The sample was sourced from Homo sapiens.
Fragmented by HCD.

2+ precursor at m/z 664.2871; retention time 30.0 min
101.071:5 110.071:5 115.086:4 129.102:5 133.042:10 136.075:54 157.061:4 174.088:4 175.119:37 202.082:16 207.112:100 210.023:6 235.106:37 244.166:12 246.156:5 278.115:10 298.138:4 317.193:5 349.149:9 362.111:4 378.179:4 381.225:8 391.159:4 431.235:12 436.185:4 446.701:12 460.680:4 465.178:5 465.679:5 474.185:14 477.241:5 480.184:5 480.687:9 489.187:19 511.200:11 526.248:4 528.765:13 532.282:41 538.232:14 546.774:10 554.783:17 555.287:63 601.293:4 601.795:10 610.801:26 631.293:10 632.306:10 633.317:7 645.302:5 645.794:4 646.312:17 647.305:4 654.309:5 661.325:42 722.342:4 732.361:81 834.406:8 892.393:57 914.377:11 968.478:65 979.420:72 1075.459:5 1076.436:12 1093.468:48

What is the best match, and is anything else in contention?
AYNSC(cam)AETNAAR
P(correct): 0.99

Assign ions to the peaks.
207.112: a(2), 732.361: y(7), 979.420: y(9), 892.393: y(8), 136.075: immonium Y, 1093.468: y(10), 661.325: y(6), 532.282: y(5), 235.106: b(2), 175.119: y(1), 202.082: internal-NS, 538.232: y(10)-H2O^2, 446.701: y(8)^2, 1076.436: y(10)-NH3, 431.235: y(4), 133.042: immonium C(cam), 278.115: internal-YN, 349.149: b(3), 317.193: y(3), 1075.459: y(10)-H2O, 246.156: y(2), 436.185: b(4), 174.088: internal-NS-CO, 362.111: internal-NSC(cam)

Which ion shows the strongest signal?
The peak at m/z 207.112 belongs to a(2), i.e. the first 2 residues (AY), charge 1+, minus CO.

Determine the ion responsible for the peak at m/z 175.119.
The peak at m/z 175.119 is y(1): the last residue (R), charge 1+.

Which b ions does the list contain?
b2, b3 and b4.